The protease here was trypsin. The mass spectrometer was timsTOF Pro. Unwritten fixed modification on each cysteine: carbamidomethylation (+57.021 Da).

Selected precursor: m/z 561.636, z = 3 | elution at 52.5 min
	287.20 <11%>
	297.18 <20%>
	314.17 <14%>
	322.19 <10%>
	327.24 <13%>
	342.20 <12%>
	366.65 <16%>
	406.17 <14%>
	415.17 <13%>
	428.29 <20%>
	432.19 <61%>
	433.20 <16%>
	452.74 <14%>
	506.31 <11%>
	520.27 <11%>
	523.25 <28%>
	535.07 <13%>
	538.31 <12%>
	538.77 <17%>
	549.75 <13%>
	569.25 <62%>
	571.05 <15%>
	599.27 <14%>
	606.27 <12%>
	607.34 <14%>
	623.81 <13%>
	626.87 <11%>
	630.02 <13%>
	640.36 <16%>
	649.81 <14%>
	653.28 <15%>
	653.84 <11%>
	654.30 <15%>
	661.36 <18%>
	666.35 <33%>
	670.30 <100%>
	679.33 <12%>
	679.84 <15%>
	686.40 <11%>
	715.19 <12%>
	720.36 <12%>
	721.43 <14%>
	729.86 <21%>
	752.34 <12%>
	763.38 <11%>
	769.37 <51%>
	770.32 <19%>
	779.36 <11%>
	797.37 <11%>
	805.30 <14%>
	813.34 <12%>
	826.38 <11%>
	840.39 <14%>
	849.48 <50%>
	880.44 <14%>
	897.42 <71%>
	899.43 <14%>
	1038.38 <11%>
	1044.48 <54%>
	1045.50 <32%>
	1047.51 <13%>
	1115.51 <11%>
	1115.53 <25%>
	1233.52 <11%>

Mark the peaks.
432.19,y3
569.25,y4
670.30,y5
769.37,y6
897.42,y7
1044.48,y8
1115.53,y9
679.33,y11++
415.17,y3-NH3
653.28,y5-NH3
752.34,y6-NH3
549.75,y9-NH3++
720.36,y12-NH3++
314.17,LEA internal
342.20,VLE internal
679.84,y11++ iso1

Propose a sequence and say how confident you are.
LLVLEAFQVTHPCR
Conf.: 0.99

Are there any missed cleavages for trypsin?
No missed cleavages.